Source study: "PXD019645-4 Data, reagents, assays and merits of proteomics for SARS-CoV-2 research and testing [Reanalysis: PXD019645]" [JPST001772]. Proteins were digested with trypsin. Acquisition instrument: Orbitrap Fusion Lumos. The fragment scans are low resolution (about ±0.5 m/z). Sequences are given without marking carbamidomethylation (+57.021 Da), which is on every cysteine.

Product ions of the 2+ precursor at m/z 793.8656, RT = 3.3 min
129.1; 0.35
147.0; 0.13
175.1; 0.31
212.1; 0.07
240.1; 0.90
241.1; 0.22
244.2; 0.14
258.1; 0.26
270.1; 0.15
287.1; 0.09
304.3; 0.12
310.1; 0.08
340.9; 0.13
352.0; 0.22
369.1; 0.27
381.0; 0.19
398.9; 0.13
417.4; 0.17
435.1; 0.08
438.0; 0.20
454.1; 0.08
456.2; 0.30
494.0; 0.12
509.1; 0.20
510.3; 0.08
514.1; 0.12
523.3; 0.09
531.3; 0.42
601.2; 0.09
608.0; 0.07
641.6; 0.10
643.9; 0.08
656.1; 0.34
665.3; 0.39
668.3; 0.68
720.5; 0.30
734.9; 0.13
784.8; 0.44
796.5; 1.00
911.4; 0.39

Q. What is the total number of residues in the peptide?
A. It has 13 residues.

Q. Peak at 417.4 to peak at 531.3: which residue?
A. The difference is 113.9, which corresponds to asparagine (N), residue mass 114.0.

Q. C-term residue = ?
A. Arginine (R)

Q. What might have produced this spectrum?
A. EQESAMDKHNLER
Assignment confidence: secure, 99%

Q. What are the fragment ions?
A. {"175.1": "y1", "240.1": "b2-H2O", "258.1": "b2", "287.1": "y2-NH3", "304.3": "y2", "369.1": "b3-H2O", "398.9": "y6 2+", "417.4": "y3", "456.2": "b4-H2O", "531.3": "y4", "665.3": "y11 2+", "668.3": "y5", "784.8": "parent-H2O 2+", "796.5": "y6", "911.4": "y7"}

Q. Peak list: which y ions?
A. y1, y2, y3, y4, y5, y6, y7 and y11.

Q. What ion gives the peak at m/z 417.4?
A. The m/z 417.4 peak is y3, meaning the last 3 residues (LER), charge 1+.